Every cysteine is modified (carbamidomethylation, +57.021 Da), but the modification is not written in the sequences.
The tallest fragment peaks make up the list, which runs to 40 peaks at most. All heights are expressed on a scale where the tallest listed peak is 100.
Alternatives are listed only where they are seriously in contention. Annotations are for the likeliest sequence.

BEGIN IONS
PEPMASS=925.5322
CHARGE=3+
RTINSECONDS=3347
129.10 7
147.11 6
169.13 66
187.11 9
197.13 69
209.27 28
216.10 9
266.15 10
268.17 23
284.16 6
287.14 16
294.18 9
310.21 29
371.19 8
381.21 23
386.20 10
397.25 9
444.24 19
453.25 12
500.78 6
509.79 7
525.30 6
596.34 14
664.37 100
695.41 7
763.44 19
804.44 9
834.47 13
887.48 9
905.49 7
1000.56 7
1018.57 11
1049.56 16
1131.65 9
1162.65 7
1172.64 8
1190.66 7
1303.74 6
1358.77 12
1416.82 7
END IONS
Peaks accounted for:
147.11 → y1
294.18 → y2
381.21 → y3
284.16 → y5²⁺
664.37 → y6
763.44 → y7
834.47 → y8
1049.56 → y10
1162.65 → y11
1358.77 → y13
187.11 → b2
1190.66 → b13
1303.74 → b14
1416.82 → b15
129.10 → y1-H2O
268.17 → b3-H2O
1172.64 → b13-H2O
169.13 → internal VP-CO
197.13 → internal VP
216.10 → internal SQ
287.14 → internal SQA
310.21 → internal PVI
371.19 → internal PSVS
386.20 → internal SQAV
397.25 → internal PVIS
525.30 → internal PVISQ
596.34 → internal PVISQA
Leading candidate: VSVPVIGGHSGVTIIPVISQAVPSVSFK - fairly high
Modified residues: none
Monoisotopic mass: 2773.5742 Da
Precursor mass error: +0.2 ppm
Intensity explained: 79%
Backbone bonds with an ion: 13 of 27
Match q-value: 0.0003
Residues whose order the peaks leave open: V1-S2, V3-T13, P16-V17, S19-Q20, S24-V25

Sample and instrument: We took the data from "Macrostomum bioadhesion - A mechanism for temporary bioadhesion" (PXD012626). Source species: Macrostomum lignano. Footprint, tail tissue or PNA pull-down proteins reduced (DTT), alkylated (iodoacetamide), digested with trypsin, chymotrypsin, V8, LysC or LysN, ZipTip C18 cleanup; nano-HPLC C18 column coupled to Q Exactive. Experimental condition: strain: DV1. Enzyme: trypsin. Tandem mass spectra were obtained on Q Exactive by means of HCD fragmentation.